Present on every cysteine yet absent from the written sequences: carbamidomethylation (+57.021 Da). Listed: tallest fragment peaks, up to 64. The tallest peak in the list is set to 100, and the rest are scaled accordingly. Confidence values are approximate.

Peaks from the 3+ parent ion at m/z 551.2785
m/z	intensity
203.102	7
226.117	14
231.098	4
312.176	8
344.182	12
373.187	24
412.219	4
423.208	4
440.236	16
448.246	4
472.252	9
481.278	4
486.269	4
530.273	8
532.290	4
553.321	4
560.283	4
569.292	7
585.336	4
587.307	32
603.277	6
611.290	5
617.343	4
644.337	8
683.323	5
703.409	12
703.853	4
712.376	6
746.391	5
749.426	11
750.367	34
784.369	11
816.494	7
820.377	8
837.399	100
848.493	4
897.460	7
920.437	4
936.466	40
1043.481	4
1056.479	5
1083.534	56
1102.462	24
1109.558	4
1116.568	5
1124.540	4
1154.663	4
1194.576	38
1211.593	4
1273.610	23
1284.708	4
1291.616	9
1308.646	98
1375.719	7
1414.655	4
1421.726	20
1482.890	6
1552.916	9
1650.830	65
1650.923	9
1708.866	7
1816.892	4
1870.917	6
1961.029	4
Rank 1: TELPQFVSYFQHR
ID confidence: 99%
PTMs: none
Molecular formula: C77H110N20O21
Calculated monoisotopic mass: 1650.8154 Da
Precursor error: -1.1 ppm
Bond coverage: 10 of 12
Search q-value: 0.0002
From protein: Tubulin--tyrosine ligase-like protein 12 (Ttll12, Q3UDE2)
Taxon: Mus musculus
Measured neutral mass: 1650.814 Da
Annotation: 203.102 a2, 226.117 internal-PQ, 231.098 b2, 312.176 y2, 344.182 b3, 373.187 internal-PQF, 423.208 y3-NH3, 440.236 y3, 472.252 internal-PQFV, 486.269 internal-LPQF, 569.292 b5, 587.307 y4, 750.367 y5, 820.377 y6-NH3, 837.399 y6, 936.466 y7, 1083.534 y8, 1194.576 b10-H2O, 1211.593 y9, 1291.616 y10-NH3, 1308.646 y10, 1421.726 y11

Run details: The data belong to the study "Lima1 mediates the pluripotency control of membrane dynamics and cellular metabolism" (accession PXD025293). Source organism: Mus musculus. Digest: trypsin. Spectra from timsTOF Pro. Fragments with a clear isotope pattern were recalculated as singly charged ions.